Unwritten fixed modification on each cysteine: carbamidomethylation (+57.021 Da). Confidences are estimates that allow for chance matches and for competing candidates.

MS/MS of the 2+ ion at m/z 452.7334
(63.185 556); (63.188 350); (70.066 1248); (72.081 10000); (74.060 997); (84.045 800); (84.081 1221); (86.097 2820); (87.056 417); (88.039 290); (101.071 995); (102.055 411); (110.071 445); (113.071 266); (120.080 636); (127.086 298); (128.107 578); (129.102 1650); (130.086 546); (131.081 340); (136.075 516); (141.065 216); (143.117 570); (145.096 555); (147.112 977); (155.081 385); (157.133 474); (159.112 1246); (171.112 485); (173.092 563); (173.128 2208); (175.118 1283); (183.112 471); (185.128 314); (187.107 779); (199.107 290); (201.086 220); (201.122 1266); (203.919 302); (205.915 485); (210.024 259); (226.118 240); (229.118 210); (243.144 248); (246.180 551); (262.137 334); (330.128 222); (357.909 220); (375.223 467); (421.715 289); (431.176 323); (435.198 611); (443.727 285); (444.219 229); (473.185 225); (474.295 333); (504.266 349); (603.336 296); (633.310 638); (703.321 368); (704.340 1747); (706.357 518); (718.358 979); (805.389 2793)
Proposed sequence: TVAEELDK, probability 99%
PTMs: none; Precursor error: -3.0 ppm; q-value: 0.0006; Order not fixed by the main ion series: T1-V2
Interpreted peaks: {"y1": 147.112, "y2": 262.137, "y3": 375.223, "y4": 504.266, "y5": 633.310, "y6": 704.340, "b2": 201.122, "y1-H2O": 129.102, "y1-NH3": 130.086, "b2-H2O": 183.112, "a1": 74.060, "a2": 173.128, "precursor-H2O++": 443.727, "precursor-NH3++": 444.219, "int. VA-CO": 143.117, "int. VA": 171.112, "int. AE-CO": 173.092, "int. AE": 201.086, "int. LD": 229.118, "int. AEE": 330.128, "imm(V)": 72.081, "imm(E-H2O)": 84.045, "imm(K-NH3)": 84.081, "imm(L/I)": 86.097, "imm(D)": 88.039, "imm(E)": 102.055}

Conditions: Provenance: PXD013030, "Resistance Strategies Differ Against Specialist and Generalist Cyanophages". Recorded for this sample: organism: Synechococcus; treatment: cyanophage infection. The proteins had been digested by trypsin. Precursors were fragmented using HCD; instrument: Q Exactive.